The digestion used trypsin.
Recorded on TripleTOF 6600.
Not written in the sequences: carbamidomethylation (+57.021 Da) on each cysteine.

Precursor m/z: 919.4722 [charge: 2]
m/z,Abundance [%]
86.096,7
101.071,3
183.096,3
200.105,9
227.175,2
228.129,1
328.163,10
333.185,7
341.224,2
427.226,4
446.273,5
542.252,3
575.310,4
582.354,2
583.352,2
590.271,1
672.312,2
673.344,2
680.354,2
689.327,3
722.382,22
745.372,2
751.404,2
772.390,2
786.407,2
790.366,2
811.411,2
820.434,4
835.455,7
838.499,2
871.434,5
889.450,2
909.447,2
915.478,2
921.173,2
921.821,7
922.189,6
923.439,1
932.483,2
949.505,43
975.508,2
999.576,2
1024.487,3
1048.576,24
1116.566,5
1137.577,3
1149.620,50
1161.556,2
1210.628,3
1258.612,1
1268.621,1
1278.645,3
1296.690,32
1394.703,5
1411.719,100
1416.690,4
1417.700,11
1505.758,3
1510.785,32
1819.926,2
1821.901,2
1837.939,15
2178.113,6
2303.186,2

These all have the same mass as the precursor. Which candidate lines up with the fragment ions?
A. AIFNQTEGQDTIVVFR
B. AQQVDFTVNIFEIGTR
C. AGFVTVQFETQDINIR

Option: B; peptide: AQQVDFTVNIFEIGTR. Match counts for b and y ions: 1 for A, 20 for B and 1 for C.

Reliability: very strong, 99%
Fragment annotation: immonium L/I = 86.096, immonium Q = 101.071, b2+ = 200.105, b3+ = 328.163, y3+ = 333.185, b4+ = 427.226, y4+ = 446.273, b5+ = 542.252, y5+ = 575.310, b6-NH3+ = 672.312, b6+ = 689.327, y6+ = 722.382, b7+ = 790.366, y14-NH3++ = 811.411, y7+ = 835.455, b8-H2O+ = 871.434, b8+ = 889.450, y8-NH3+ = 932.483, y8+ = 949.505, y9+ = 1048.576, b10+ = 1116.566, y10+ = 1149.620, y11+ = 1296.690, y12-NH3+ = 1394.703, y12+ = 1411.719, b13+ = 1505.758, y13+ = 1510.785, prec+ = 1837.939